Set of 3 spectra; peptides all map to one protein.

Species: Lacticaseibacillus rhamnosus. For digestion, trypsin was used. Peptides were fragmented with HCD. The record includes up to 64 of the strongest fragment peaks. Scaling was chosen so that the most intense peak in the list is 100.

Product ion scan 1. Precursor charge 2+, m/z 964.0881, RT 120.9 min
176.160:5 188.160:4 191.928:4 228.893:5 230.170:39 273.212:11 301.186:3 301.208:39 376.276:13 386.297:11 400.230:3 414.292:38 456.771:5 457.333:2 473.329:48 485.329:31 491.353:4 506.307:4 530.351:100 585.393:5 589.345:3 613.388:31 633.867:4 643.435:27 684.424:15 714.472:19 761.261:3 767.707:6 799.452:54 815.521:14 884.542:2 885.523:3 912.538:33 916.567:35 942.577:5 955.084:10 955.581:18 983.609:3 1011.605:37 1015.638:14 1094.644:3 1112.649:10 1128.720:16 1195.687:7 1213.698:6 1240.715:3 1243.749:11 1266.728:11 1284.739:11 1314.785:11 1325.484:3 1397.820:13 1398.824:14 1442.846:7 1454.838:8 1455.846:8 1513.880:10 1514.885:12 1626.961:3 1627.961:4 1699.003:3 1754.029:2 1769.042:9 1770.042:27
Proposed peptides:
1) [TMT6plex]-AIAQADLVTTAIGPK[TMT6plex] [0.99]
Peak assignments:
mz,ion
376.276,y1
473.329,y2
530.351,y3
643.435,y4
714.472,y5
815.521,y6
916.567,y7
1015.638,y8
1128.720,y9
1243.749,y10
1314.785,y11
1442.846,y12
1513.880,y13
1626.961,y14
301.208,b1
414.292,b2
485.329,b3
613.388,b4
684.424,b5
799.452,b6
912.538,b7
1011.605,b8
1112.649,b9
1213.698,b10
1284.739,b11
1397.820,b12
1454.838,b13
1094.644,b9-H2O
1195.687,b10-H2O
1266.728,b11-H2O
273.212,a1
386.297,a2
457.333,a3
585.393,a4
884.542,a7
983.609,a8
955.084,precursor-H2O++
955.581,precursor-NH3++
230.170,tag ion
1398.824,b12 isotope
1455.846,b13 isotope
1514.885,y13 isotope
1627.961,y14 isotope

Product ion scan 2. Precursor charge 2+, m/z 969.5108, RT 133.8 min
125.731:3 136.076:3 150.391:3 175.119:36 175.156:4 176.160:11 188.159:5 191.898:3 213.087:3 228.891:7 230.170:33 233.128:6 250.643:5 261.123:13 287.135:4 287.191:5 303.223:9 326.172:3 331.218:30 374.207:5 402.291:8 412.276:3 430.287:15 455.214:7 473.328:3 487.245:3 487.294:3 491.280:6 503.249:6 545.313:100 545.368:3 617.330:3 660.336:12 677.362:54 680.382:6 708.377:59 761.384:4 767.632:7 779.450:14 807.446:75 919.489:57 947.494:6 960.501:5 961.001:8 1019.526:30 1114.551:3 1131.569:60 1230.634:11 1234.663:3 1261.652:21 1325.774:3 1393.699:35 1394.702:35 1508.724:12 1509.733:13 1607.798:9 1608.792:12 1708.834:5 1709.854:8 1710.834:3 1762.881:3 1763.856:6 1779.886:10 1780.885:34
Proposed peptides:
1) [TMT6plex]-TVDYVPDLEPYIER [0.99]
Peak assignments:
mz,ion
175.119,y1
677.362,y5
919.489,y7
1131.569,y9
1230.634,y10
1393.699,y11
1508.724,y12
1607.798,y13
331.218,b1
430.287,b2
545.313,b3
708.377,b4
807.446,b5
1019.526,b7
1261.652,b9
287.135,y2-NH3
660.336,y5-NH3
1114.551,y9-NH3
412.276,b2-H2O
303.223,a1
402.291,a2
680.382,a4
779.450,a5
960.501,precursor-H2O++
961.001,precursor-NH3++
213.087,internal PD
233.128,internal PY-CO
261.123,internal PY
326.172,internal PDL
374.207,internal PYI
455.214,internal PDLE
503.249,internal LEPY
136.076,imm Y
230.170,tag ion
1394.702,y11 isotope
1509.733,y12 isotope
1608.792,y13 isotope

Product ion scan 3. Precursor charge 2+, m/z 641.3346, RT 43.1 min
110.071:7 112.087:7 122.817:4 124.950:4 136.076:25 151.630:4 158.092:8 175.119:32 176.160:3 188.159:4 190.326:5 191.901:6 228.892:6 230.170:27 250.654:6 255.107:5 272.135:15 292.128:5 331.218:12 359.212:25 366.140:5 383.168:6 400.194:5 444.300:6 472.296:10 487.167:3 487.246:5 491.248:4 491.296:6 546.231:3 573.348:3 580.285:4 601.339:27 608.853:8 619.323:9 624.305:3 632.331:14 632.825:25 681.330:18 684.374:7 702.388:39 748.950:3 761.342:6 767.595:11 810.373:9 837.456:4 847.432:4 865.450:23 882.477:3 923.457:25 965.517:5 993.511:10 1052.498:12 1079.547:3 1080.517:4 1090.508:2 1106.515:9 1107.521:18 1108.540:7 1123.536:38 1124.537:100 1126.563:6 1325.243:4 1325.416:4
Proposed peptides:
1) [TMT6plex]-ELETYQNR [0.99]
Peak assignments:
mz,ion
175.119,y1
580.285,y4
681.330,y5
810.373,y6
923.457,y7
359.212,b1
472.296,b2
601.339,b3
702.388,b4
865.450,b5
993.511,b6
158.092,y1-NH3
272.135,y2-NH3
400.194,y3-NH3
684.374,b4-H2O
847.432,b5-H2O
331.218,a1
444.300,a2
573.348,a3
837.456,a5
965.517,a6
632.331,precursor-H2O++
632.825,precursor-NH3++
292.128,internal YQ
112.087,imm R-NH3
136.076,imm Y
230.170,tag ion

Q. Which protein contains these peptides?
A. Mannitol-1-phosphate 5-dehydrogenase (mtlD, A0A1Y0DWW7).

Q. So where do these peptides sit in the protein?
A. AIAQADLVTTAIGPK (79-93), TVDYVPDLEPYIER (199-212), ELETYQNR (271-278).

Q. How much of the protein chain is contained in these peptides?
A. Covered residues: 37/384 (10%).